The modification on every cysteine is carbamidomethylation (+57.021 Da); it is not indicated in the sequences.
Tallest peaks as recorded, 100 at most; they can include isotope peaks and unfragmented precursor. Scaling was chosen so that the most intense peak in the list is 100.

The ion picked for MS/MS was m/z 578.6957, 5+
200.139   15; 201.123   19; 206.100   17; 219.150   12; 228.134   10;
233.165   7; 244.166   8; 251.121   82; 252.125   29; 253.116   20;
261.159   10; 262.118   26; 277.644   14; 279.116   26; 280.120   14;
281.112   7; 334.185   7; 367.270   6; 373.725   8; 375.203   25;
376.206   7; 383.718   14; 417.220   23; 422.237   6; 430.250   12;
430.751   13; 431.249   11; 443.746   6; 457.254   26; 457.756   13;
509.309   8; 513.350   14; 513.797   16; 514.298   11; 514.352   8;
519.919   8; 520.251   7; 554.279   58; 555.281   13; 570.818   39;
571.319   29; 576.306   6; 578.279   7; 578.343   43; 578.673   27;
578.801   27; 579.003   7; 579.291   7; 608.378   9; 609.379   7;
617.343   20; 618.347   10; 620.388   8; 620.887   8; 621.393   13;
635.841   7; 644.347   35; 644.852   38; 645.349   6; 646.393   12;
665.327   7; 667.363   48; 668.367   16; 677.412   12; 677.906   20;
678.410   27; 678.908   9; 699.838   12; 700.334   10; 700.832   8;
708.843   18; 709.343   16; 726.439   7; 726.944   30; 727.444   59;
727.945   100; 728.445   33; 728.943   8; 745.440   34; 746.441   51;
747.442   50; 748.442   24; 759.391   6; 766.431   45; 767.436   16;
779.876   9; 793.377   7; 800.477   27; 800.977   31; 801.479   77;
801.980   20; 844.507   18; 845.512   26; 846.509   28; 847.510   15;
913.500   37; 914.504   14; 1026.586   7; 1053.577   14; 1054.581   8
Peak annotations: y3 +QNR 417.220; y4 +H 554.279; y4(2+) 277.644; y5 +I 667.363; y5(2+) 334.185; y6 +V 766.431; y6(2+) 383.718; y7 +F 913.500; y7(2+) 457.254; y8 +L 1026.586; y8(2+) 513.797; y9(2+) +N 570.818; y10(2+) +F 644.347; b2 +VT 201.123; b5 +M[Oxidation]LR 617.343; b11(2+) 665.327; b12(2+) +S 708.843; y6-NH3(2+) 375.203; y10-NH3(2+) 635.841; b12-H2O(2+) 699.838; b13-NH3(2+) 793.377; y7(2+)+i 457.756; y8(2+)+i 514.298; y4+i 555.281; y9(2+)+i 571.319; b5+i 618.347; y10(2+)+i 644.852; y10(2+)+2i 645.349; y5+i 668.367; b12-H2O(2+)+i 700.334; b12-H2O(2+)+2i 700.832; b12(2+)+i 709.343; y6+i 767.436; y7+i 914.504
Peptide: VTM[Oxidation]LRPKEDENSWFNLFVIHQNR
P(correct): 99%
Modified residues: oxidation on M3 | Molecular formula: C129H197N37O37S | Calculated mass: 2888.4392 Da | Precursor error: +1.0 ppm | Explained intensity: 34% | Protein match: Double-strand break repair protein MRE11 (MRE11, P49959) | Taxon: Homo sapiens | Residues the ladder does not order: V1-T2, M3-R5, P6-N11, Q21-R23

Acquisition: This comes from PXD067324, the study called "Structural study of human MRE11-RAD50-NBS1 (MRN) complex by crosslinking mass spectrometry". Organism(s): Homo sapiens. Recorded for this sample: material: purified recombinant MRN complex with ATM and DNA; strain: Expi293F (expression host); treatment: BS3 crosslinking with 80 bp dsDNA, ATP and ATM; extract: in-gel trypsin digest. The digestion used trypsin. Instrument for these spectra: Orbitrap Exploris 480. Charge deconvolution was applied to those fragments whose charge was readable.